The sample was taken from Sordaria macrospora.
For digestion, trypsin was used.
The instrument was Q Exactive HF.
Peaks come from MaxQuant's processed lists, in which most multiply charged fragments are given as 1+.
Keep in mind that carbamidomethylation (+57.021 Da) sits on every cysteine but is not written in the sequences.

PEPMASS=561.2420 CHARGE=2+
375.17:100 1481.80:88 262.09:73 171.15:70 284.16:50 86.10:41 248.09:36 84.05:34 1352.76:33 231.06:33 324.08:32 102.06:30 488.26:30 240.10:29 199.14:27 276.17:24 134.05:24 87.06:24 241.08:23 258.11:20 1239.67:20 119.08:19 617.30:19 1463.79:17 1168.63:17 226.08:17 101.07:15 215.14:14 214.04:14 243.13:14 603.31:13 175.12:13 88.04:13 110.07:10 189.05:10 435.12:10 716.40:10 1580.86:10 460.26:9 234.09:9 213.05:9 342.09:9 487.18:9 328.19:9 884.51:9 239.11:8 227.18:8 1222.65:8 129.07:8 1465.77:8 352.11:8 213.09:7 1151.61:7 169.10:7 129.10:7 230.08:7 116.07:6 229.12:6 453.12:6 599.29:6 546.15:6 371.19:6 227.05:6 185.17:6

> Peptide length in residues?
It contains 9 residues.

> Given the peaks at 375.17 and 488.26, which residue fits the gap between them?
The gap amounts to 113.09; the matching residue is leucine or isoleucine (L/I) at residue mass 113.08.

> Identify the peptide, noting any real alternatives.
* TCLLEQEND	99%

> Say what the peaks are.
375.17  b3
262.09  b2
86.10  imm. L/I
248.09  y2
84.05  imm. E-H2O
231.06  y2-NH3
102.06  imm. E
488.26  b4
134.05  y1
87.06  imm. N
617.30  b5
101.07  imm. Q
88.04  imm. D
460.26  a4
234.09  a2
487.18  y4-H2O
230.08  y2-H2O
599.29  b5-H2O
371.19  internal LEQ